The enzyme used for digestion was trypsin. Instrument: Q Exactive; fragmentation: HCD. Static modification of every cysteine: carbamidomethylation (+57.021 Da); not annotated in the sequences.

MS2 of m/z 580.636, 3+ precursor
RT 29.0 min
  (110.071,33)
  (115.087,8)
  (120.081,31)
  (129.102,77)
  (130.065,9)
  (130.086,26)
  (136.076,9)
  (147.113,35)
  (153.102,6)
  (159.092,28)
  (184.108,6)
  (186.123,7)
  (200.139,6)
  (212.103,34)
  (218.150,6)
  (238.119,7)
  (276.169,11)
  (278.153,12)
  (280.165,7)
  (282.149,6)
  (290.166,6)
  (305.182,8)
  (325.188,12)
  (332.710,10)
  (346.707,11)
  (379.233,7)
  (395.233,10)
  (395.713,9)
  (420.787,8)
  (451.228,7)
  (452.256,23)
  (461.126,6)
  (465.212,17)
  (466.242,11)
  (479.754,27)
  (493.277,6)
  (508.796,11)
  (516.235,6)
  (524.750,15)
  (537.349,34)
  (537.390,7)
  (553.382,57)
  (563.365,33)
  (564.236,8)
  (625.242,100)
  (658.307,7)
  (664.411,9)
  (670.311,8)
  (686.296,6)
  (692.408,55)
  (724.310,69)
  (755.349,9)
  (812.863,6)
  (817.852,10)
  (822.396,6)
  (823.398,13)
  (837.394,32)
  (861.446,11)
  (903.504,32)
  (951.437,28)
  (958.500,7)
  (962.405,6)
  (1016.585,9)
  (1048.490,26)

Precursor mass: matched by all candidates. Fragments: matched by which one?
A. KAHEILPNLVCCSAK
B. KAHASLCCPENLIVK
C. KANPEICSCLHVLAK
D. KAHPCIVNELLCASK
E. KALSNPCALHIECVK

A, sequence KAHEILPNLVCCSAK. The counts of b and y ions that match are 20 for A, 2 for B, 3 for C, 4 for D and 2 for E.

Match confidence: 99%
Fragment matches:
110.071: Imm-H
129.102: y1-H2O
130.086: y1-NH3
147.113: y1
184.108: int PN-CO
200.139: b2
212.103: int PN
218.150: y2
290.166: b5(2+)
305.182: y3
325.188: int LPN
346.707: b6(2+)
395.233: b7(2+)
451.228: int AHEI
452.256: b8(2+)
465.212: y4
466.242: b4
493.277: int HEIL
508.796: b9(2+)
516.235: y9-NH3(2+)
524.750: y9(2+)
625.242: y5
664.411: a6
692.408: b6
724.310: y6
837.394: y7
903.504: b8
951.437: y8
1016.585: b9
1048.490: y9